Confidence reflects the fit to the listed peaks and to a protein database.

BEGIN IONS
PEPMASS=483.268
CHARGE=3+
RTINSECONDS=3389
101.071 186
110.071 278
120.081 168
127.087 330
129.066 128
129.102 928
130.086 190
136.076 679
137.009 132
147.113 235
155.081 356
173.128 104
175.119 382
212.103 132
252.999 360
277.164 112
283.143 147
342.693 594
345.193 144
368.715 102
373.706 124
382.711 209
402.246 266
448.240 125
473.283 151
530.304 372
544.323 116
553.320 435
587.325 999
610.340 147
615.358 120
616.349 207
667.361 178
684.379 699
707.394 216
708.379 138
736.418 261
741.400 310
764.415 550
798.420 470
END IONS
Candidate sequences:
1) GRKGPGPGGPGGAGVAR, very strong, 99%
Molecular formula: C60H102N24O18
Share of listed intensity explained: 64%
Peaks accounted for: 101.07 -> int(GA-CO), 127.09 -> int(GP-CO), 129.07 -> int(GA), 155.08 -> int(GP), 175.12 -> y(1), 212.10 -> int(GPG), 277.16 -> b(6)++, 342.69 -> y(8)++, 345.19 -> b(8)-H2O++, 373.71 -> b(9)-H2O++, 382.71 -> b(9)++, 402.25 -> y(4), 448.24 -> y(11)++, 473.28 -> y(5), 530.30 -> y(6), 553.32 -> b(6), 587.33 -> y(7), 684.38 -> y(8), 707.39 -> b(8), 736.42 -> a(9), 741.40 -> y(9), 764.42 -> b(9), 798.42 -> y(10)

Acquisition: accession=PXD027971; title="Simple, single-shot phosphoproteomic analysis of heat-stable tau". Species listed for the study: Macaca mulatta and Rattus norvegicus. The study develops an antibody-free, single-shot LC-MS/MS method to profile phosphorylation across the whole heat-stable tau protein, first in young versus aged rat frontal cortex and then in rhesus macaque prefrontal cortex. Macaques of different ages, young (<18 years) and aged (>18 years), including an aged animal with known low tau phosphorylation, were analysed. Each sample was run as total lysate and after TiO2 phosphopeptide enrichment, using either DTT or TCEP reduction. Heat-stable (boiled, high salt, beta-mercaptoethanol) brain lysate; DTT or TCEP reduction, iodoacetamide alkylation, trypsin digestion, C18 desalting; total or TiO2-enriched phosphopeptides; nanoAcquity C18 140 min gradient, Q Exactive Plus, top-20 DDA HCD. Sample details: material: dorsolateral prefrontal cortex; time: 25.3 years of age; age group: aged; extract: heat-stable fraction, total lysate (unenriched). Digestion was done with trypsin.